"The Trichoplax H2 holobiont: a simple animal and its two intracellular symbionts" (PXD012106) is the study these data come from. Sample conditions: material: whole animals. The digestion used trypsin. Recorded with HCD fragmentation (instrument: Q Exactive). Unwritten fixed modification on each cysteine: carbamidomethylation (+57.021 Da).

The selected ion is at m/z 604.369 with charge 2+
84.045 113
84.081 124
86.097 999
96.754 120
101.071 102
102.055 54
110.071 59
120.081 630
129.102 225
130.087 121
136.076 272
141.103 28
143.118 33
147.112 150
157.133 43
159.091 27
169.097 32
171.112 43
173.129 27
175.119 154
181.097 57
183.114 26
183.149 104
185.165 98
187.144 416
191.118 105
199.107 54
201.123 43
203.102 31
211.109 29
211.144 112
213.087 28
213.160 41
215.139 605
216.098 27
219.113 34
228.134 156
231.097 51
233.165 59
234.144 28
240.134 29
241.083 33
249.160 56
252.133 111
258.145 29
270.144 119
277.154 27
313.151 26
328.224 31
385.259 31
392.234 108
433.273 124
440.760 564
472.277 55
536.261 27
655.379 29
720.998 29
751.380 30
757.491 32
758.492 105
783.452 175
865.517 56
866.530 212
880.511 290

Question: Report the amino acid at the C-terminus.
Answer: Lysine, written K.

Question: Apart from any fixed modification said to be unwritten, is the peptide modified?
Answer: The answer is no.

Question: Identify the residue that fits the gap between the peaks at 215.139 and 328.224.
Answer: For a gap of 113.085, the match is leucine or isoleucine (L/I), with residue mass 113.084.

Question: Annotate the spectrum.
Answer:
- y1+ +K, 147.11
- y4+ +PVE, 472.28
- y7+ +PLT, 783.45
- y7++, 392.23
- y8+ +P, 880.51
- y8++, 440.76
- b2+ +TL, 215.14
- b3+ +L, 328.22
- y1-H2O+, 129.10
- y1-NH3+, 130.09
- y2-H2O+, 258.15
- a2+, 187.14
- TP-CO internal, 171.11
- TP-H2O internal, 181.10
- LP-CO internal, 183.15
- TP internal, 199.11
- LP internal, 211.14
- imm. E-H2O, 84.05
- imm. K-NH3, 84.08
- imm. L/I, 86.10
- imm. E, 102.06

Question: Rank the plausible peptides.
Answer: TLLPPLTPVEK 99%

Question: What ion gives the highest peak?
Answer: The ion observed at m/z 86.097 is imm. L/I. It represents the immonium ion of leucine or isoleucine.

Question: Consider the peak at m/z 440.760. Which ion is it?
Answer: m/z 440.760 represents y8++, namely the last 8 residues (PPLTPVEK), charge 2+.